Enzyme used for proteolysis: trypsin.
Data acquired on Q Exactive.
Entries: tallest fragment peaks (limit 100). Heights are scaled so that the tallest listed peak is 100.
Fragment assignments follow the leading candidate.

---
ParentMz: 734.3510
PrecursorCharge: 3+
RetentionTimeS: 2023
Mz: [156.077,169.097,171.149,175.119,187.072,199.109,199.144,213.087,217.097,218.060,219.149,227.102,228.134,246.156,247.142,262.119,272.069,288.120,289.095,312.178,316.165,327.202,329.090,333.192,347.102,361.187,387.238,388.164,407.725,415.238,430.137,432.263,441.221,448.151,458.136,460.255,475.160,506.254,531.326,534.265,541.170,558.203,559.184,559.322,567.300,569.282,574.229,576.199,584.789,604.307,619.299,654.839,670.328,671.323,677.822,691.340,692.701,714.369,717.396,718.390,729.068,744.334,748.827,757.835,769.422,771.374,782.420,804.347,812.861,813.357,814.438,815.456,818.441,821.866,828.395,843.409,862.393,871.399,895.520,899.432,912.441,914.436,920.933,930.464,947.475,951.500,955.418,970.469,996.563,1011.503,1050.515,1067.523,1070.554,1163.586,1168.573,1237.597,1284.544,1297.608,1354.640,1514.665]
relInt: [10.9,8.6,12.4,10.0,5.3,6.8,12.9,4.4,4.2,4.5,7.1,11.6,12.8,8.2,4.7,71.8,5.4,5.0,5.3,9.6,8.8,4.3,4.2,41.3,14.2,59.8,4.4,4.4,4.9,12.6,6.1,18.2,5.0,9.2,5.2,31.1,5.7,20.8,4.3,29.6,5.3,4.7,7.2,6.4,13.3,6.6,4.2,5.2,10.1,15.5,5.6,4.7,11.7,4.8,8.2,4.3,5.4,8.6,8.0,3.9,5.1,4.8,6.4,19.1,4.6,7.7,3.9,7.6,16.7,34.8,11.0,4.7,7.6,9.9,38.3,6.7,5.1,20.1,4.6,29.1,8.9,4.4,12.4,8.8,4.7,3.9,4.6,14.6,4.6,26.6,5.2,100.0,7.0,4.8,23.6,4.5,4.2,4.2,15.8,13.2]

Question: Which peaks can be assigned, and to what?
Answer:
- y1, 156.077
- internal PA, 169.097
- internal VV-CO, 171.149
- internal GE, 187.072
- internal TP, 199.109
- internal VV, 199.144
- internal C(cam)G, 218.060
- internal FV-CO, 219.149
- internal VQ, 228.134
- internal FV, 247.142
- b3, 262.119
- internal GET, 288.120
- internal QC(cam), 289.095
- y2, 312.178
- internal VVQ, 327.202
- internal C(cam)GE-H2O, 329.090
- a4, 333.192
- internal C(cam)GE, 347.102
- b4, 361.187
- internal VQC(cam), 388.164
- a5, 432.263
- y3, 441.221
- internal C(cam)GET, 448.151
- b5, 460.255
- internal QC(cam)GE, 475.160
- a6, 531.326
- y10^2+, 534.265
- b6, 559.322
- y4, 569.282
- y11^2+, 584.789
- y5, 670.328
- y13^2+, 677.822
- y14-H2O^2+, 748.827
- y14^2+, 757.835
- y6, 771.374
- y15-H2O^2+, 812.861
- y15-NH3^2+, 813.357
- y15^2+, 821.866
- y7, 828.395
- y16-H2O^2+, 862.393
- y16^2+, 871.399
- y8, 899.432
- y17^2+, 920.933
- y9, 970.469
- y10, 1067.523
- y11, 1168.573
- y12, 1297.608
- y13, 1354.640
- y14, 1514.665

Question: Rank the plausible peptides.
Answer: GGFVVVQC(cam)GETPAAGTTQERH, 99%

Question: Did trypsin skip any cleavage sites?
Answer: 1 missed, following R20.

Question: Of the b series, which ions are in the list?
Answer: b3, b4, b5 and b6.